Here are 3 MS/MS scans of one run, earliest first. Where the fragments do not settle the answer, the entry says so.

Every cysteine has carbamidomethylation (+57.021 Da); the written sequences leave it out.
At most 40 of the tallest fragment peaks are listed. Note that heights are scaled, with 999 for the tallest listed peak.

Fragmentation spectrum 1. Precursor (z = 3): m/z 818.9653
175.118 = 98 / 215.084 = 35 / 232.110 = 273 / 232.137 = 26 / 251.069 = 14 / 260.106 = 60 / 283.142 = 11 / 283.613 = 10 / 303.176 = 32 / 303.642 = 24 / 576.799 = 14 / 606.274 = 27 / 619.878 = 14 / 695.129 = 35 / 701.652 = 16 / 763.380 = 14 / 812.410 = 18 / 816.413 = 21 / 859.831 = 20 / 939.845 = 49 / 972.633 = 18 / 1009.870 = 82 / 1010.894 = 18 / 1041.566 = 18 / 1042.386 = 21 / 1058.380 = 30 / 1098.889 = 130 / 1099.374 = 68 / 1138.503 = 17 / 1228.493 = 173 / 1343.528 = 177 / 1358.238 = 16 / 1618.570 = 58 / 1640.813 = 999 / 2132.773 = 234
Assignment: CVNGM(ox)CVCDDGYTGEDCRDR
Assignment confidence: 90%
Theoretical neutral mass: 2453.8763 Da
Precursor error: -0.9 ppm
Bond coverage: 6 of 19
Fragment ions:
ion	m/z
a2	232.110
y11	1343.528
y10	1228.493
y1	175.118
b2	260.106
y13	1618.570
y4	606.274
y4^2	303.642

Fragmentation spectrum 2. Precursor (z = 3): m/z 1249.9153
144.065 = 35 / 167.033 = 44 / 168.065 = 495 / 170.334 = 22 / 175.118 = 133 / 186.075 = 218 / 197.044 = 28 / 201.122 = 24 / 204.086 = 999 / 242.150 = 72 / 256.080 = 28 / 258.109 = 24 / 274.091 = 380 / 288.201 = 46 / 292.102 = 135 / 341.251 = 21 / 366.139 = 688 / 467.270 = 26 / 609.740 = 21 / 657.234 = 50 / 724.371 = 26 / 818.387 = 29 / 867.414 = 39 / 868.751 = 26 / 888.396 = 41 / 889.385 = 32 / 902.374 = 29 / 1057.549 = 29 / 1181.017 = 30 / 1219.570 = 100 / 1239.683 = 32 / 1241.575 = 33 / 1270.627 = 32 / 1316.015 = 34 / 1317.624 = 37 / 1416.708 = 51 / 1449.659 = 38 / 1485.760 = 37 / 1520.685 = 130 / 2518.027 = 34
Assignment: unidentified

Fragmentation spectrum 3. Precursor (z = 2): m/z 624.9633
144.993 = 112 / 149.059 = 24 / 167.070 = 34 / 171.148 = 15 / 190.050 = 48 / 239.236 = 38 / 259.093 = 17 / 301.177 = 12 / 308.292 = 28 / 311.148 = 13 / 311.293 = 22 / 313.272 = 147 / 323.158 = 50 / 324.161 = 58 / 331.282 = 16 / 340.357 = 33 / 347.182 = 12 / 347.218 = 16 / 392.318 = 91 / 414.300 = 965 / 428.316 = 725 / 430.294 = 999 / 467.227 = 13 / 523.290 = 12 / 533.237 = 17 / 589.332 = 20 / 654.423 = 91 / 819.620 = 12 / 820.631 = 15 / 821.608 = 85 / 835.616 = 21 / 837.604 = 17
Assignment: unidentified

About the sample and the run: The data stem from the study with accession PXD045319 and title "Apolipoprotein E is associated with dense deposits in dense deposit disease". The sample is from Homo sapiens. Experimental condition: material: laser-microdissected glomeruli (FFPE kidney biopsy); clinical group: dense deposit disease. Protein digestion was performed with trypsin.